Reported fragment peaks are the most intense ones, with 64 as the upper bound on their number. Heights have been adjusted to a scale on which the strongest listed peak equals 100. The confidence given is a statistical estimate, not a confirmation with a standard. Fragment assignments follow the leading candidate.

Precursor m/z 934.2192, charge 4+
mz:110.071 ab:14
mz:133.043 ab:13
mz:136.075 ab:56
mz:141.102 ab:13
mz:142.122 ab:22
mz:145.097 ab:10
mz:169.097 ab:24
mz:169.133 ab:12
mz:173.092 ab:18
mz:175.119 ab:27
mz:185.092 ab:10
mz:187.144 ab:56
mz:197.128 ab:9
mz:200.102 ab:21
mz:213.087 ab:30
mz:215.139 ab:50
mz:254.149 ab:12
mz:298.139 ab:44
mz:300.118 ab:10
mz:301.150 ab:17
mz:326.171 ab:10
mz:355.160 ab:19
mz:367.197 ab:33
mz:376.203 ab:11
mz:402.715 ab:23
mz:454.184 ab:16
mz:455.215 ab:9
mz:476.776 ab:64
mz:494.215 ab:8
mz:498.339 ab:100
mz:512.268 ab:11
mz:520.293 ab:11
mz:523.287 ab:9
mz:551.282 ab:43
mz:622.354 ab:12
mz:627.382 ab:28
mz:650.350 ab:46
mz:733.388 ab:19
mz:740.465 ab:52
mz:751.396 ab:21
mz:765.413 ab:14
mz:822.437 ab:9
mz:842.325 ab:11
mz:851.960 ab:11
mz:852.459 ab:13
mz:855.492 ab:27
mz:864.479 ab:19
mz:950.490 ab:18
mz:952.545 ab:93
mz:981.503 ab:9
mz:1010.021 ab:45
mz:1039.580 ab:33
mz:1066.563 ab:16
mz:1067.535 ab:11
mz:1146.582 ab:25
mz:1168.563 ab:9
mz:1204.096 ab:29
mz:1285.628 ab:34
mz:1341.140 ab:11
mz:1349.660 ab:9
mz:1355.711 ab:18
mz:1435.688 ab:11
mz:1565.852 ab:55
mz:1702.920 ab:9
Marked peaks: y1 (175.119) | y4 (498.339) | y5 (627.382) | y6 (740.465) | y7 (855.492) | y8 (952.545) | y8²⁺ (476.776) | y9 (1039.580) | y9²⁺ (520.293) | y12 (1355.711) | y14 (1565.852) | y15 (1702.920) | y15²⁺ (851.960) | y17²⁺ (981.503) | y18²⁺ (1010.021) | y19²⁺ (1066.563) | y20²⁺ (1146.582) | y21²⁺ (1204.096) | y22²⁺ (1285.628) | y23²⁺ (1349.660) | y25²⁺ (1435.688) | b2 (215.139) | b5 (512.268) | b8 (765.413) | b9 (864.479) | y23-NH3²⁺ (1341.140) | b2-H2O (197.128) | b6-H2O (551.282) | a2 (187.144) | int PA-CO (141.102) | int TA-CO (145.097) | int PA (169.097) | int TA (173.092) | int SP (185.092) | int AQ (200.102) | int PD (213.087) | int GPV (254.149) | int PAE (298.139) | int SPD (300.118) | int TAQ (301.150) | int PDL (326.171) | int PAEG (355.160) | int GC[Carbamidomethyl]VH (454.184) | int PDLE (455.215) | int C[Carbamidomethyl]VHP (494.215) | imm H (110.071) | imm C(cam) (133.043) | imm Y (136.075) | y15²⁺ iso1 (852.459)
Likeliest peptide: ITPAEGPVVTAQYDC[Carbamidomethyl]LGC[Carbamidomethyl]VHPISTQSPDLEPILR
Estimated confidence: 99%
PTMs: carbamidomethylation on C15 and carbamidomethylation on C18 | Elemental formula: C163H261N43O53S2 | Mass error: -0.4 ppm | Matched intensity: 83% | From protein: Kininogen-1 (KNG1, P01042) | Protein positions: 128-161 | Taxon: Homo sapiens | Neutral mass: 3732.848 Da | Order not shown by the fragments: I1-T2, P3-E5, G6-V8, T10-A11, C18-V19, P21-I22, S23-Q25, P31-L33

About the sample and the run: The sample was taken from Homo sapiens. Experimental condition: material: urine; clinical group: healthy; extract: protein fraction (ultrafiltration retentate, digested); fraction: fraction 3-5; method: LC-MS/MS, Q Exactive. Ion dissociation was performed by HCD.